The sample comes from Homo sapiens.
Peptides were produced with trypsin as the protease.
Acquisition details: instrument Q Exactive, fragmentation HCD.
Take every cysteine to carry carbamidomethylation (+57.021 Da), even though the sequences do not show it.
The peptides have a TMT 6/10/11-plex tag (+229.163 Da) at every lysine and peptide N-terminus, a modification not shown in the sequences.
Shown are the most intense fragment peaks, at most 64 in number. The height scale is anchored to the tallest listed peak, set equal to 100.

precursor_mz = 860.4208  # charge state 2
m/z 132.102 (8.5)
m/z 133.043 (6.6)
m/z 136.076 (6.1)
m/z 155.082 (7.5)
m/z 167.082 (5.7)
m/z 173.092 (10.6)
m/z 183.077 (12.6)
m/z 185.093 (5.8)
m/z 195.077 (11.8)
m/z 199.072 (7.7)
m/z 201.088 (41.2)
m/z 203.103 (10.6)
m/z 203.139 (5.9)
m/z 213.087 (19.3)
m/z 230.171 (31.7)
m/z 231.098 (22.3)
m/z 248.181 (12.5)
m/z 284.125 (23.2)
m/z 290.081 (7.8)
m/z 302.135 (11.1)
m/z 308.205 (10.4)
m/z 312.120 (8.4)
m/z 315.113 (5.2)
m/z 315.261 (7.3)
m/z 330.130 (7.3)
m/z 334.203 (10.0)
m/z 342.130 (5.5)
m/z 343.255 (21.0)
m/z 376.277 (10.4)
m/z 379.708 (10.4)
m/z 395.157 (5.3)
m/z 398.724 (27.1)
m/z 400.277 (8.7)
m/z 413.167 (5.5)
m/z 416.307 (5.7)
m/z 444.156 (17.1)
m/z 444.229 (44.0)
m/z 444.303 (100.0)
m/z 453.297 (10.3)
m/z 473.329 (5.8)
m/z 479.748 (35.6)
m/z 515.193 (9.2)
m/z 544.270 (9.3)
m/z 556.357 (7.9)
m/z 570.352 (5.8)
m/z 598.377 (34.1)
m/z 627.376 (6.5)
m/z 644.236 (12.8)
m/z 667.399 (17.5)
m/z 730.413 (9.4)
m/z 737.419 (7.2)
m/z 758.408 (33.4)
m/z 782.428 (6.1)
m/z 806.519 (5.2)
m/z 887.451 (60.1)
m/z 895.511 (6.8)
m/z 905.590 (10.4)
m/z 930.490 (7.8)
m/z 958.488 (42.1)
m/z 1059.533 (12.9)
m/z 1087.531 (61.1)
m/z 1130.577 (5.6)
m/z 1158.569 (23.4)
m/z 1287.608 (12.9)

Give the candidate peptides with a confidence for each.
LTPGCEAEAETEAI, confident, 99%

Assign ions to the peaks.
132.102: y1
133.043: immonium C(cam)
155.082: internal PG
173.092: internal EA-CO
183.077: internal EA-H2O
201.088: internal EA
203.103: internal ET-CO
203.139: y2
213.087: internal ET-H2O
230.171: tag ion
231.098: internal ET
284.125: internal AET-H2O
290.081: internal CE
302.135: internal AET
312.120: internal EAE-H2O
315.113: internal PGC
315.261: a1
330.130: internal EAE
343.255: b1
416.307: a2
444.156: internal PGCE
444.303: b2
515.193: internal PGCEA
598.377: b4
644.236: internal PGCEAE
730.413: a5
758.408: b5
887.451: b6
930.490: a7
958.488: b7
1059.533: a8
1087.531: b8
1130.577: a9
1158.569: b9
1287.608: b10

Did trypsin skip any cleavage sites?
There are none.

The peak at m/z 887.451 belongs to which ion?
For m/z 887.451, the assignment is b6: the first 6 residues (LTPGCE), charge 1+.

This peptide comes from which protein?
Fatty acid synthase (FASN, P49327), residues 2355 to 2368.

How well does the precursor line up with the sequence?
The calculated m/z is 860.4191, so the error is +2.0 ppm.